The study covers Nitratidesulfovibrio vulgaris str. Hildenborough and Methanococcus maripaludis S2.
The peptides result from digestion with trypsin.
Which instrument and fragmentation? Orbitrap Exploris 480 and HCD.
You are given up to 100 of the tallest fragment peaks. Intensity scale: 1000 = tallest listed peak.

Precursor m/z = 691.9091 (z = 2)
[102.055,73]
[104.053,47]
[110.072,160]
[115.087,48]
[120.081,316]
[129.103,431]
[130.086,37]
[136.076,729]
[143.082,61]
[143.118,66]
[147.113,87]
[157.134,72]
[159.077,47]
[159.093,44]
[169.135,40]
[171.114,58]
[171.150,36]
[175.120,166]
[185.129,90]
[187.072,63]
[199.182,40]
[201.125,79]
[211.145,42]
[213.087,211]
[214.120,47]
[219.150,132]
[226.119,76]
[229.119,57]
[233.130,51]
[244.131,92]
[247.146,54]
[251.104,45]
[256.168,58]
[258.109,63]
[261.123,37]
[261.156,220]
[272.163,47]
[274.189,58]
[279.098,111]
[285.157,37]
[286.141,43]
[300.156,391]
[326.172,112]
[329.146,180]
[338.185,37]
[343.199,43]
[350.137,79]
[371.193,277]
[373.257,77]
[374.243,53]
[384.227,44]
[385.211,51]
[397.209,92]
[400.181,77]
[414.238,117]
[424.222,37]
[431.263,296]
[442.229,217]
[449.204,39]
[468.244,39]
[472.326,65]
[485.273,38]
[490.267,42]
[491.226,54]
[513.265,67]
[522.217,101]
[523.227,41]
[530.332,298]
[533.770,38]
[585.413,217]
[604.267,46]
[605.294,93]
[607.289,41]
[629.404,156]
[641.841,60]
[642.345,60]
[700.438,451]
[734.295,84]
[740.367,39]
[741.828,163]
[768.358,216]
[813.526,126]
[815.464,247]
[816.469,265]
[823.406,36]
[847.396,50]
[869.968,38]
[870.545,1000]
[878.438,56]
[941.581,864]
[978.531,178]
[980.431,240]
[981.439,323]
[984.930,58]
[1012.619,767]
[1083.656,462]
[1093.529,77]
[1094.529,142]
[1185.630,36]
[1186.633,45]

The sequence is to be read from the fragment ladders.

Since the precursor at m/z 691.9091 has charge 2+, its neutral mass is 1381.804 Da.

Take water plus a proton (19.018) as the start and read the y series from the C-terminus:
y1 175.120: +156.102 = R
y2 274.189: +99.069 = V
y3 373.257: +99.068 = V
y4 472.326: +99.069 = V
y5 585.413: +113.087 = L/I
y6 700.438: +115.025 = D
y7 813.526: +113.088 = L/I
y8 870.545: +57.019 = G
y9 941.581: +71.036 = A
y10 1012.619: +71.038 = A
y11 1083.656: +71.037 = A
End of the y ladder to MH+: 299.15 = tentatively L/I + W, order unknown

For the b series, read from the N-terminus and start from a proton (1.007):
b? 187.072: +186.065 = tentatively W, or A + D, or E + G, order unknown
b? 300.156: +113.084 = L/I
b? 371.193: +71.037 = A
b? 442.229: +71.036 = A
b? 513.265: +71.036 = A

Combined: (186.065 Da)LAAAGLDLVVVR. These steps give only the mass of each gap. Mass does not tell L from I, so L stands for either.

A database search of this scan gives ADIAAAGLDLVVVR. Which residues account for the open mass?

186.065 Da is AD, whose residues add up to 186.064.
Its calculated mass is 1381.793 Da, and the precursor gives 1381.804.

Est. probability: 0.99
What each peak is:
175.120  y(1) +R
274.189  y(2) +V
373.257  y(3) +V
472.326  y(4) +V
585.413  y(5) +L
700.438  y(6) +D
813.526  y(7) +L
870.545  y(8) +G
941.581  y(9) +A
1012.619  y(10) +A
1083.656  y(11) +A
187.072  b(2) +AD
300.156  b(3) +I
371.193  b(4) +A
442.229  b(5) +A
513.265  b(6) +A
424.222  b(5)-H2O
159.077  a(2)
272.163  a(3)
343.199  a(4)
414.238  a(5)
485.273  a(6)
214.120  internal AAA
256.168  internal IAA
286.141  internal GLD
Probable co-eluting peptide: FVKDDYPDIYDAVVGLNK/3 at m/z 691.02, with y(1) 147.113, b(2) 247.146, y(2) 261.156, y(3) 374.243, y(4) 431.263, b(4) 490.267, y(5) 530.332, b(5) 605.294, y(6) 629.404, b(6) 768.358, y(8) 815.464, y(9) 978.531, b(9) 1093.529